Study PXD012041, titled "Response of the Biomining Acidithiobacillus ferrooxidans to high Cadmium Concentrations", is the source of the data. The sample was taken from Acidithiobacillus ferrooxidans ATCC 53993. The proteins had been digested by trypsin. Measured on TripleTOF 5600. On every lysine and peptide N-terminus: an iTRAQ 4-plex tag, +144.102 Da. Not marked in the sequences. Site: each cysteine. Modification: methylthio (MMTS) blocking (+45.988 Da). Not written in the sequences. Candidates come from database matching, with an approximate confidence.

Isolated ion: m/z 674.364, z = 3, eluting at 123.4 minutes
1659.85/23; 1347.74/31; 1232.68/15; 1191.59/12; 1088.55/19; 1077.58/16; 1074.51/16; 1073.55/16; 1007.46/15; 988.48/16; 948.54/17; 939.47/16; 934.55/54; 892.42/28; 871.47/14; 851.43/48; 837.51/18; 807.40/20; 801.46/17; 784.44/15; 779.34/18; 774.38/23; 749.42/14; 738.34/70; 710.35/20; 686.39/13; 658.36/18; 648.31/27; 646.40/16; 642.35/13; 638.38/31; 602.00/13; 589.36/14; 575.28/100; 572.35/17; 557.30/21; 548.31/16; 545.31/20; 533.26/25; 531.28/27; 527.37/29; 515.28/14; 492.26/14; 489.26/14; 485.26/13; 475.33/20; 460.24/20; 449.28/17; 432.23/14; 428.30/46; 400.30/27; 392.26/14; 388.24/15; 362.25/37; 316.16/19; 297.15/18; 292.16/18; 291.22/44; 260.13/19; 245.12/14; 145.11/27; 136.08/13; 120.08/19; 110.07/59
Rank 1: DISDYLHVPAQYLAK (99%)
Modified residues: only the fixed ones | Molecular formula: C88[13C]6H145N21[15N]2O26 | Calculated monoisotopic mass: 2020.0873 Da | Intensity explained: 37% | Cleavages seen: 10 of 14 | Neutral mass: 2020.070 Da | Order not shown by the fragments: I2-D4, A10-Y12
Peak identities:
m/z 110.07: imm H
m/z 136.08: imm Y
m/z 260.13: b1
m/z 291.22: y1
m/z 362.25: y2
m/z 475.33: y3
m/z 575.28: b4
m/z 710.35: a5
m/z 738.34: b5
m/z 749.42: y5-NH3
m/z 837.51: y6
m/z 851.43: b6
m/z 934.55: y7
m/z 988.48: b7
m/z 1659.85: b13